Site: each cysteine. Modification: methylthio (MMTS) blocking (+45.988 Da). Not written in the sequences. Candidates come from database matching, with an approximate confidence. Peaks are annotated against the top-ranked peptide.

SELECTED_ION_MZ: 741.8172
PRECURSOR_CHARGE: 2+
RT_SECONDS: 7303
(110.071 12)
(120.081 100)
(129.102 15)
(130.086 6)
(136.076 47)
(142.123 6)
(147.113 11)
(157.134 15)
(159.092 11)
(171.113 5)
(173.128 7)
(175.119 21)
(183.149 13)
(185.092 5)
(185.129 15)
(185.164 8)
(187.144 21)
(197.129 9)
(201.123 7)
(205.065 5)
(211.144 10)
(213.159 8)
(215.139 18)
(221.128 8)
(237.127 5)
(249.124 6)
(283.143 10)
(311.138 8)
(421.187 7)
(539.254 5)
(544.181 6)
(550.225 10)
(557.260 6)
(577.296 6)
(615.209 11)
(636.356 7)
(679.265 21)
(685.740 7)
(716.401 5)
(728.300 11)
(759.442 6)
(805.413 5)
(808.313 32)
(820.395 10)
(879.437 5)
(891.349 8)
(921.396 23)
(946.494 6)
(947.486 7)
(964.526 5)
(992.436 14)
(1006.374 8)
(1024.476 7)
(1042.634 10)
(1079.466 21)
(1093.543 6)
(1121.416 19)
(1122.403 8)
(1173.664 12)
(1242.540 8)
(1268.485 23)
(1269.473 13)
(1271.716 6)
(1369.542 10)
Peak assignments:
imm F 120.081
y1-H2O 129.102
y1-NH3 130.086
imm Y 136.076
y1 147.113
a2 187.144
b2-H2O 197.129
b2 215.139
y4 544.181
y5 615.209
y6 728.300
y7 891.349
y8 1006.374
y9 1121.416
y10 1268.485
y11 1369.542
Leading candidate: ITFDDYIACCVK
Posterior probability: 90%
Lower-ranked matches: nothing close
Molecular formula: C64H99N13O19S4 | Theoretical neutral mass: 1481.6063 Da | Precursor error: +9.1 ppm | Cleavages seen: 9 of 11 | Observed mass: 1481.620 Da | Order taken from the database: C9-V11

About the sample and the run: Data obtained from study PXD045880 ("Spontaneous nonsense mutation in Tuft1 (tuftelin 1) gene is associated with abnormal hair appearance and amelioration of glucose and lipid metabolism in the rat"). organism=Rattus norvegicus. Sample conditions: strain: BXH6 recombinant inbred; material: liver; genotype: wild type. The digest was prepared with trypsin. Note that the data were acquired on Orbitrap Exploris 480 with HCD fragmentation.